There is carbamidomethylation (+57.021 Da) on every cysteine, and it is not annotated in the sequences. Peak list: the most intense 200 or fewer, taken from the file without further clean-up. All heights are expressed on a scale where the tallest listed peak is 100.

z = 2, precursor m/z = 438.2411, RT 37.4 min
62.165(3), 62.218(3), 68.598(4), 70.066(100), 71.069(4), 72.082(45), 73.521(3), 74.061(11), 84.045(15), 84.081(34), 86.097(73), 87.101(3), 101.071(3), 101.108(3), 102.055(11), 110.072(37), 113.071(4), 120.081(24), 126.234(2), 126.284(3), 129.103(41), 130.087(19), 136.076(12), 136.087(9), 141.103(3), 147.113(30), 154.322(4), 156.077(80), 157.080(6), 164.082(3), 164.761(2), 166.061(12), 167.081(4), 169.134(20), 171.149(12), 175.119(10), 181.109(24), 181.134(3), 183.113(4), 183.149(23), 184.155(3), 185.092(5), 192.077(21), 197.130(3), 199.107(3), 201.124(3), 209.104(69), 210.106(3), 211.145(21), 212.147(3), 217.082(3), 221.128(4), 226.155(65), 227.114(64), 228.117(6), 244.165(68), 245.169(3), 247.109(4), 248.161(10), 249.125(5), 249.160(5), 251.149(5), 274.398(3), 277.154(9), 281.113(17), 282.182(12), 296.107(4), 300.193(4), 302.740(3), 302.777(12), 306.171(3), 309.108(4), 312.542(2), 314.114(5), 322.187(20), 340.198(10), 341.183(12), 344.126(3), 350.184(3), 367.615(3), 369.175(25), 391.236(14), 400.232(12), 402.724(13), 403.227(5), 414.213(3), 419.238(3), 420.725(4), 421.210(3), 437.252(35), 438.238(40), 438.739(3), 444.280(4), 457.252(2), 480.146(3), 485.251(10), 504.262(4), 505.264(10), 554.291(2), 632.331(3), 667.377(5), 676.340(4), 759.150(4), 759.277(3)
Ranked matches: {"AHLYFPK": "99%"}
Modifications: none | Molecular formula: C44H62N10O9 | Theoretical neutral mass: 874.4701 Da | Protein's organism: Drosophila melanogaster | Observed mass: 874.468 Da
Peak assignments: [(70.066, "imm. P"), (86.097, "imm. L/I"), (209.104, "b2"), (244.165, "y2"), (226.155, "y2-H2O"), (129.103, "y1-H2O"), (110.072, "imm. H"), (84.081, "imm. K-NH3"), (147.113, "y1"), (181.109, "a2"), (120.081, "imm. F"), (322.187, "b3"), (130.087, "y1-NH3"), (391.236, "y3"), (402.724, "y6^2"), (136.076, "imm. Y"), (485.251, "b4"), (667.377, "y5"), (403.227, "y6^2 M+1"), (71.069, "imm. P M+1"), (210.106, "b2 M+1"), (87.101, "imm. L/I M+1"), (245.169, "y2 M+1"), (101.108, "imm. K"), (414.213, "int HLY"), (554.291, "y4")]

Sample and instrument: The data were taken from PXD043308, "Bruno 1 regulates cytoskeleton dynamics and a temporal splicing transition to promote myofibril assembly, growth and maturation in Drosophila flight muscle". Organism of origin: Drosophila melanogaster. Conditions of this sample: material: flight muscle. Protein cleavage by trypsin. Instrument: Q Exactive HF (fragmentation by HCD).